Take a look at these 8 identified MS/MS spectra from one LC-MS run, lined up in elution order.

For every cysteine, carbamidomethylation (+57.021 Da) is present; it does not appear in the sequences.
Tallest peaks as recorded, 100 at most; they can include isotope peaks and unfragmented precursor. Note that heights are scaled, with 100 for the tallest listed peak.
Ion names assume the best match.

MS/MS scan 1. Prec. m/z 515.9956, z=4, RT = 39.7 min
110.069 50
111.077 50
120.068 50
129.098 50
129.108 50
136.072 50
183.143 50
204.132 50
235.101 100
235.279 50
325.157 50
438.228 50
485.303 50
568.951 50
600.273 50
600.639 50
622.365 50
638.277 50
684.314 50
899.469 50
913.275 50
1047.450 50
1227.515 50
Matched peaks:
  204.132 y2+ +GK
  485.303 y5+ +PLA
  622.365 y6+ +H
  899.469 y8+ +YN
  1047.450 b9+
  110.069 immonium H
  136.072 immonium Y
Peptide: DFSNTHVM(+15.99)VDYNHPLAGK
Estimated confidence: 0.90
Calculated mass: 2059.9422 Da | Explained intensity: 29% | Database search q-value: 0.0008

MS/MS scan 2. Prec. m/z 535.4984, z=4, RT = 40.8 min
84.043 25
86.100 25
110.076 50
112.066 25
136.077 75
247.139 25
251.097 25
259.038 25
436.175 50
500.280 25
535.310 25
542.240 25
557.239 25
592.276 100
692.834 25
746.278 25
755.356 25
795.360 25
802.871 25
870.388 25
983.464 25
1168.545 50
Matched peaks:
  592.276 y5+
  755.356 y6+ +Y
  870.388 y7+ +D
  983.464 y8+ +L
  1168.545 y10+ +NA
  692.834 b12++
  802.871 b14++ +YG
  86.100 immonium L/I
  136.077 immonium Y
Peptide: DCSHVFKPNALDYGVCEK
Estimated confidence: 0.90
Calculated mass: 2137.9561 Da | Explained intensity: 50% | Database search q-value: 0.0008

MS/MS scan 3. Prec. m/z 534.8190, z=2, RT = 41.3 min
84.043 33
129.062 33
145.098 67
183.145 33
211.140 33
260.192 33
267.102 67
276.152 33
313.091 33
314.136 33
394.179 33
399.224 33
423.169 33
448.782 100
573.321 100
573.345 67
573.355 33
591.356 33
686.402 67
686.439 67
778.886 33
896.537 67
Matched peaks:
  260.192 y2+ +IK
  573.321 y5+ +PSE
  686.402 y6+ +I
  896.537 y8+ +PL
  448.782 y8++
  145.098 a2+
  84.043 immonium E-H2O
Peptide: TAPLIPSEIK
Estimated confidence: 0.90
Calculated mass: 1067.6227 Da | Explained intensity: 44% | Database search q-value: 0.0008

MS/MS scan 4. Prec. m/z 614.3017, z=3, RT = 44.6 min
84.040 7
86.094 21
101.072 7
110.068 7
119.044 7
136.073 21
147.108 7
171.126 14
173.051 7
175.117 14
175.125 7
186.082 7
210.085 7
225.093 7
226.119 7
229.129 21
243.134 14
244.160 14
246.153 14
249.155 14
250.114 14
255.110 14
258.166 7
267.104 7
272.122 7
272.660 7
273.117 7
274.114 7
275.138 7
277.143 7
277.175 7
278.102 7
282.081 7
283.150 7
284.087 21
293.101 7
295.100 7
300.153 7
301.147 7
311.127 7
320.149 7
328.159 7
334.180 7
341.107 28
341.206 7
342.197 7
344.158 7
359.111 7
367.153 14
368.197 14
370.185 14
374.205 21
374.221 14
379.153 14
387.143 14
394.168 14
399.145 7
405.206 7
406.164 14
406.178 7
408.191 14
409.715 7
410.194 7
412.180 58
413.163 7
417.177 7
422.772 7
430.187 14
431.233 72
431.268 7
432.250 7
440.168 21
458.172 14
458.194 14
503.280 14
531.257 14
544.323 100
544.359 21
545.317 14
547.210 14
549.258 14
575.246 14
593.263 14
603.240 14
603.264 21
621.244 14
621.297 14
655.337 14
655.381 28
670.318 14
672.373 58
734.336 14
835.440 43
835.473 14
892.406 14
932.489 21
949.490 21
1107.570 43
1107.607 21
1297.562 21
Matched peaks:
  175.117 y1+ +R
  246.153 y2+ +A
  374.221 y3+ +Q
  431.233 y4+ +G
  544.323 y5+ +L
  272.660 y5++
  672.373 y6+ +Q
  835.440 y7+ +Y
  949.490 y8+ +N
  1107.570 y10+ +GT
  458.194 b5+
  621.244 b6+ +Y
  734.336 b7+ +I
  892.406 b9+ +GT
  1297.562 b12+ +NYQ
  229.129 y2-NH3+
  655.337 y6-NH3+
  409.715 y7-NH3++
  284.087 b3-H2O+
  341.107 b4-H2O+
  440.168 b5-H2O+
  603.240 b6-H2O+
  255.110 GTN-H2O internal
  272.122 DGV internal
  273.117 GTN internal
  86.094 immonium L/I
  101.072 immonium Q
  136.073 immonium Y
Peptide: EGDGVYIGTNYQLGQAR
Estimated confidence: 0.99
Calculated mass: 1839.8751 Da | Explained intensity: 45% | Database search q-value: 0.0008

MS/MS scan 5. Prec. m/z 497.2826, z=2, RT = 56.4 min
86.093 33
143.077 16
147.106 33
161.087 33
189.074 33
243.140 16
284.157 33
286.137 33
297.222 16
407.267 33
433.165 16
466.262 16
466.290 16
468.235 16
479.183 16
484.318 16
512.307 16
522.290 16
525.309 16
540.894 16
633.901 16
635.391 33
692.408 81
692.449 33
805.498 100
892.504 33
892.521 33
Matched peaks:
  407.267 y3+ +LFK
  522.290 y4+ +D
  635.391 y5+ +L
  692.408 y6+ +G
  805.498 y7+ +L
  892.521 y8+ +S
  284.157 b3-H2O+
Peptide: TSLGLDLFK
Estimated confidence: 0.99
Calculated mass: 992.5542 Da | Explained intensity: 43% | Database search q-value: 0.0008

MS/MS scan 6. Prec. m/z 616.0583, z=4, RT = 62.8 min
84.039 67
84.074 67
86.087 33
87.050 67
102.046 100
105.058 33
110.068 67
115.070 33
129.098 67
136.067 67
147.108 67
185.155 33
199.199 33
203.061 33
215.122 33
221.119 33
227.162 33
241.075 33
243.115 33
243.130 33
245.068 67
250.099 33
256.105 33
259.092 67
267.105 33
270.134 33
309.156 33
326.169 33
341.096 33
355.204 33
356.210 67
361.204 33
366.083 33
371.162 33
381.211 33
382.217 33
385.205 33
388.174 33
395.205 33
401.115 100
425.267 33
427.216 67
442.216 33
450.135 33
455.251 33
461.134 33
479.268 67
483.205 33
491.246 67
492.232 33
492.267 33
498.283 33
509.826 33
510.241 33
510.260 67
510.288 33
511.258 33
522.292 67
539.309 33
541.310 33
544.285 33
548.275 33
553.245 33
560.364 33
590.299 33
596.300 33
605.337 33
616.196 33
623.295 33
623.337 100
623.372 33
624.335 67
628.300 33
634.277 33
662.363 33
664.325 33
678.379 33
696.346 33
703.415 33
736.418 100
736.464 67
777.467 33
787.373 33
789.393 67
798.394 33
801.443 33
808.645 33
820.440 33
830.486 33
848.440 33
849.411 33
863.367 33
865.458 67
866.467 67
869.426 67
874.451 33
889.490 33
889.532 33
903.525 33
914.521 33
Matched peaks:
  381.211 y3+ +YAK
  623.337 y5+ +LE
  736.418 y6+ +L
  865.458 y7+ +E
  326.169 b3+ +DPL
  427.216 b4+ +T
  848.440 y7-NH3+
  522.292 b5-H2O+
  544.285 b10-H2O++
  110.068 immonium H
  624.335 y5+ iso1
  866.467 y7+ iso1
Peptide: DPLTIHVLESCSDEELLEYAK
Estimated confidence: 0.90
Calculated mass: 2460.1730 Da | Explained intensity: 17% | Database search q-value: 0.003

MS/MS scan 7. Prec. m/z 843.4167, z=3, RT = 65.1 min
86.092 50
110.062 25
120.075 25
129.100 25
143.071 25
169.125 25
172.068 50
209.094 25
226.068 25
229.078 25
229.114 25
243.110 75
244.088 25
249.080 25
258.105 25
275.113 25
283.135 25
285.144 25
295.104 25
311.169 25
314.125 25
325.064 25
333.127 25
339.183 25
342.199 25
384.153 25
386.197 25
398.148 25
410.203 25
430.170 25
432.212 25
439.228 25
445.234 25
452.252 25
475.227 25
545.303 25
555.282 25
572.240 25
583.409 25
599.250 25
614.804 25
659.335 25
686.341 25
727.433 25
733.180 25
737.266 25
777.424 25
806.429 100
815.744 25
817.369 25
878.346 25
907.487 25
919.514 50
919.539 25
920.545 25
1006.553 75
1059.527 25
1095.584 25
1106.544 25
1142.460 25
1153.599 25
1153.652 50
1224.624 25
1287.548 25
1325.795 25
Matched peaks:
  432.212 y3+ +QER
  545.303 y4+ +I
  659.335 y5+ +N
  806.429 y6+ +F
  919.514 y7+ +L
  1153.599 y9+ +FS
  1224.624 y10+ +A
  172.068 b2+ +NG
  243.110 b3+ +A
  452.252 b5-NH3+
  1287.548 b13-NH3+
Peptide: NGALISM(+15.99)ENGEATAFSLFNIQER
Estimated confidence: 0.90
Calculated mass: 2527.2013 Da | Explained intensity: 24% | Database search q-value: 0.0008

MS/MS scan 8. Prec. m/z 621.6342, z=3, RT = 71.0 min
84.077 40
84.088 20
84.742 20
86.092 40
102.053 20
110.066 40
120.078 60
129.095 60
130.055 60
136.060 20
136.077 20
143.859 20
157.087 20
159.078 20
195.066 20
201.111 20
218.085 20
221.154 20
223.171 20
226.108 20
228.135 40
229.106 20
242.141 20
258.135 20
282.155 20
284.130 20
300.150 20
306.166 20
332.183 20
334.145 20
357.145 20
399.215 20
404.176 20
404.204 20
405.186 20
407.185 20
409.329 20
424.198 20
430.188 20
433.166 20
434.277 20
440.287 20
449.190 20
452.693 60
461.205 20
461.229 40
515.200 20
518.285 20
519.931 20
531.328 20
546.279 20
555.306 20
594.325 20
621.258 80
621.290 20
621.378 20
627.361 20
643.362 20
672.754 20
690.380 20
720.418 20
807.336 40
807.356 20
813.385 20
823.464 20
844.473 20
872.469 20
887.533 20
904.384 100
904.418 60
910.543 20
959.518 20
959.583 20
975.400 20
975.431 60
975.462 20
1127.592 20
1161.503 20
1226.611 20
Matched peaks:
  404.204 y3+ +PCK
  461.229 y4+ +G
  807.336 y6+ +WC
  404.176 y6++
  904.384 y7+ +P
  452.693 y7++
  975.431 y8+ +A
  1161.503 y9+ +W
  228.135 b3+ +GVA
  440.287 b5+ +LV
  555.306 b6+ +D
  959.518 b9+ +FWA
  120.078 immonium F
Peptide: GVALVDFWAPWCGPCK
Estimated confidence: 0.99
Calculated mass: 1861.8644 Da | Explained intensity: 25% | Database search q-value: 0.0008

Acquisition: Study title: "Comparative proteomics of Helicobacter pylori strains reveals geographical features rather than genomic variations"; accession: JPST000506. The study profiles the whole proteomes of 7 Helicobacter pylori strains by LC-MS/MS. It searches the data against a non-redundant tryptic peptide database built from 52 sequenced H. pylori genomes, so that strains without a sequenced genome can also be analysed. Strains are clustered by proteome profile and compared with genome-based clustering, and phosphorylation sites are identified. Sample conditions: organism: Helicobacter pylori. Protein digestion was performed with trypsin.